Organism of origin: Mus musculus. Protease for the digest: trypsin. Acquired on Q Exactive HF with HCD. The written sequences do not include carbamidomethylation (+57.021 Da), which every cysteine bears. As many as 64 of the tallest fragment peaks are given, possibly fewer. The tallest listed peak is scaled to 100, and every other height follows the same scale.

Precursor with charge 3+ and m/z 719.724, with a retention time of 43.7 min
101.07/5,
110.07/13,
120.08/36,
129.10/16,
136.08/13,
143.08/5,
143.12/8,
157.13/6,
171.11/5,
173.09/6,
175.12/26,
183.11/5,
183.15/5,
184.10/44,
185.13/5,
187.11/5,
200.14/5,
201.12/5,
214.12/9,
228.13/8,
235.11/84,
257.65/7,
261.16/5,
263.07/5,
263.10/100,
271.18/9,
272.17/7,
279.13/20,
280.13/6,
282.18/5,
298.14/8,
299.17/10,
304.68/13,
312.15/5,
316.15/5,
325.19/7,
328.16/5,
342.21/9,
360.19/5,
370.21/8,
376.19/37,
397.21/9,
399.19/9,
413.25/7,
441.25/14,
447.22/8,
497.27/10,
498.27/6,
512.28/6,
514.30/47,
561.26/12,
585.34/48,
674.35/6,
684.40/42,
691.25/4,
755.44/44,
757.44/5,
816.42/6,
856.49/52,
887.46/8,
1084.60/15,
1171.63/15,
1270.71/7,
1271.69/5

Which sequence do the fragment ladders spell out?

Precursor record: m/z 719.724 | charge 3+ | neutral mass 2156.150 Da.

From a start of water plus a proton (19.018), the y ions read from the C-terminal end:
y1 175.12: +156.10 = R
y 514.30: +339.18 = residues not identified by this step
y 585.34: +71.04 = A
y 684.40: +99.06 = V
y 755.44: +71.04 = A
y 856.49: +101.05 = T
y 1084.60: +228.11 = a gap that could be D + L/I, or E + V, or M + P
y 1171.63: +87.03 = S
y 1270.71: +99.08 = V
From the final y ion to the whole peptide (MH+): 886.45 = residues not identified by this step

Beginning at a proton (1.007), read the b ions from the N-terminus:
b2 263.10: +262.09 = a gap that could be D + F, or M + M
b3 376.19: +113.09 = L/I
b4 447.22: +71.03 = A
b 561.26: +114.04 = maybe N, or G + G
b 674.35: +113.09 = L/I
b 816.42: +142.07 = maybe A + A
b 887.46: +71.04 = A

Reading, N- to C-terminus: [262.09]LA[114.04]L[142.07]AVS[228.11]TAVA[339.18]R (unresolved stretches are given as masses). L = Leu or Ile.

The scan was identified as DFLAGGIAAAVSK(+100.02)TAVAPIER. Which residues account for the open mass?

262.09 Da is DF, whose residues add up to 262.095.
114.04 Da is GG, whose residues add up to 114.043.
142.07 Da is AA, whose residues add up to 142.074.
228.11 Da is K(+100.02), whose residues add up to 228.111.
339.18 Da is PIE, whose residues add up to 339.179.
Peptide mass: 2156.148 Da (calculated).

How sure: 99%
Peak identities:
ion	m/z
y_1	175.12
y_4	514.30
y_4^2	257.65
y_5	585.34
y_6	684.40
y_7	755.44
y_8	856.49
y_9	1084.60
y_10	1171.63
y_11	1270.71
b_2	263.10
b_3	376.19
b_4	447.22
b_6	561.26
b_7	674.35
b_9	816.42
b_10	887.46
y_4-NH3	497.27
a_2	235.11
internal AA	143.08
internal GI-CO	143.12
internal LA-CO	157.13
internal GI	171.11
internal TA	173.09
internal LA	185.13
internal VS	187.11
internal AAA	214.12
internal GGI	228.13
internal FL	261.16
internal API	282.18
internal SK(+100.02)-H2O	298.14
internal LAGG	299.17
internal SK(+100.02)	316.15
F immonium	120.08